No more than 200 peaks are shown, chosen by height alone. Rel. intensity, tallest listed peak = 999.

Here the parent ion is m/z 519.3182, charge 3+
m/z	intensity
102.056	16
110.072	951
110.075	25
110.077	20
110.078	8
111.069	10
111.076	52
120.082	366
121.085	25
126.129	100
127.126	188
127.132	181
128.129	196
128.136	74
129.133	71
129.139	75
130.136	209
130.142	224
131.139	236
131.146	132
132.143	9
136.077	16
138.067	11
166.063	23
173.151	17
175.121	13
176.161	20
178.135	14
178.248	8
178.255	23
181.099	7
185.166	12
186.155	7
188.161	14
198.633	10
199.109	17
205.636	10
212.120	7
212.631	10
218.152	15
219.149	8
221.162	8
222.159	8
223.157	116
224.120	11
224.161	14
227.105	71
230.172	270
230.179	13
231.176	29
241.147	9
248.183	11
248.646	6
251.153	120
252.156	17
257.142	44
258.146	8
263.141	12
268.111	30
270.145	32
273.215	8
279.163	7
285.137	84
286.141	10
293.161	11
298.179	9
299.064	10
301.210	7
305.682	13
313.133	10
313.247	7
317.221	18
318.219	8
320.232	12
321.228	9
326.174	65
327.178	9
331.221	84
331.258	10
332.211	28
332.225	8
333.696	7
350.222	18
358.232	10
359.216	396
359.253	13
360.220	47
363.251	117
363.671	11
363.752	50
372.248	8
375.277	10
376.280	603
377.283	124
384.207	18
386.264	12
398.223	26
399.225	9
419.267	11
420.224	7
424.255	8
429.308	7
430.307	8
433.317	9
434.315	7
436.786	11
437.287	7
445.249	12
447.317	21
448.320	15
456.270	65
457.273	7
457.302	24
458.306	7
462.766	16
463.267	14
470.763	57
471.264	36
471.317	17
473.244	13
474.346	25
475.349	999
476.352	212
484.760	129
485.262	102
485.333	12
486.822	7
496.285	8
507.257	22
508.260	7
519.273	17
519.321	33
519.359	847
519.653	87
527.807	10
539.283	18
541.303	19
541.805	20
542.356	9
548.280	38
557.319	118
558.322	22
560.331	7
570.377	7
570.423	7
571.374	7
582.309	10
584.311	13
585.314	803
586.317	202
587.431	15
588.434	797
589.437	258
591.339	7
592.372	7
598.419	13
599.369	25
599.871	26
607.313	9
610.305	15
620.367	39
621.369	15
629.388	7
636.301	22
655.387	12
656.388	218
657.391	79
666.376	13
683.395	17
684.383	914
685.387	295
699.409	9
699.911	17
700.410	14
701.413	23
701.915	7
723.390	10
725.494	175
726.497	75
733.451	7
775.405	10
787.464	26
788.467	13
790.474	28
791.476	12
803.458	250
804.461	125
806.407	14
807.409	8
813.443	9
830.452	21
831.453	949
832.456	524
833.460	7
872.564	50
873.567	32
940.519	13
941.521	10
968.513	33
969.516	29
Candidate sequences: {"[+229.1629]-EPEVFHLVK[+229.1629]": "99%"}
Elemental formula: C68[13C]8H120N14[15N]2O18 | Calculated monoisotopic mass: 1554.9176 Da | Mass error: +9.8 ppm | Bonds covered: 8 of 8 | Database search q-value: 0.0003 | Organism: Desulfitobacterium hafniense | Order not fixed by the main ion series: none
Fragment assignments: 475.35 -> y(2)+, 110.07 -> H immonium, 831.45 -> b(5)+, 684.38 -> b(4)+, 585.31 -> b(3)+, 588.43 -> y(3)+, 376.28 -> y(1)+, 832.46 -> b(5)+ isotope, 359.22 -> b(1)+, 120.08 -> F immonium, 685.39 -> b(4)+ isotope, 230.17 -> intact tag, 589.44 -> y(3)+ isotope, 803.46 -> a(5)+, 131.14 -> tag reporter, 130.14 -> tag reporter, 656.39 -> a(4)+, 476.35 -> y(2)+ isotope, 130.14 -> tag reporter, 586.32 -> b(3)+ isotope, 128.13 -> tag reporter, 127.13 -> tag reporter, 127.13 -> tag reporter, 725.49 -> y(4)+, 131.15 -> tag reporter, 484.76 -> b(6)++, 804.46 -> a(5)+ isotope, 377.28 -> y(1)+ isotope, 251.15 -> int. HL, 557.32 -> a(3)+, 363.25 -> y(4)++, 223.16 -> int. HL-CO, 485.26 -> b(6)++ isotope, 126.13 -> tag reporter, 331.22 -> a(1)+, 285.14 -> int. FH, 657.39 -> a(4)+ isotope, 129.14 -> tag reporter, 726.50 -> y(4)+ isotope, 128.14 -> tag reporter, 129.13 -> tag reporter, 227.11 -> int. PE, 326.17 -> int. PEV, 456.27 -> b(2)+, 363.75 -> y(4)++ isotope, 872.56 -> y(5)+, 360.22 -> b(1)+ isotope, 257.14 -> int. FH-CO, 968.51 -> b(6)+, 519.32 -> p+++, 873.57 -> y(5)+ isotope, 969.52 -> b(6)+ isotope, 231.18 -> intact tag isotope, 599.87 -> y(8)++ isotope, 398.22 -> int. FHL, 599.37 -> y(8)++, 121.09 -> F immonium isotope, 558.32 -> a(3)+ isotope, 541.81 -> b(7)++ isotope, 541.30 -> b(7)++, 384.21 -> int. VFH, 350.22 -> int. HLV, 199.11 -> int. PE-CO, 252.16 -> int. HL isotope, 102.06 -> E immonium, 610.31 -> int. PEVFH, 224.16 -> int. HL-CO isotope, 940.52 -> a(6)+, 666.38 -> b(4)-H2O+, 473.24 -> int. PEVF, 359.25 -> y(1)-NH3+, 436.79 -> y(5)++, 286.14 -> int. FH isotope, 723.39 -> int. PEVFHL, 941.52 -> a(6)+ isotope, 132.14 -> tag reporter isotope, 327.18 -> int. PEV isotope, 813.44 -> b(5)-H2O+, 399.23 -> int. FHL isotope, 332.23 -> a(1)+ isotope, 258.15 -> int. FH-CO isotope, 437.29 -> y(5)++ isotope, 457.27 -> b(2)+ isotope, 833.46 -> b(5)+ 2nd isotope, 570.42 -> y(3)-H2O+

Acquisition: Derived from Desulfitobacterium hafniense DCB-2. Conditions of this sample: strain: DCB-2; material: cells; extract: OFF-Gel peptide fraction; fraction: 05. Proteolysis: trypsin. Mass spectrometer Orbitrap Fusion Lumos, fragmentation HCD.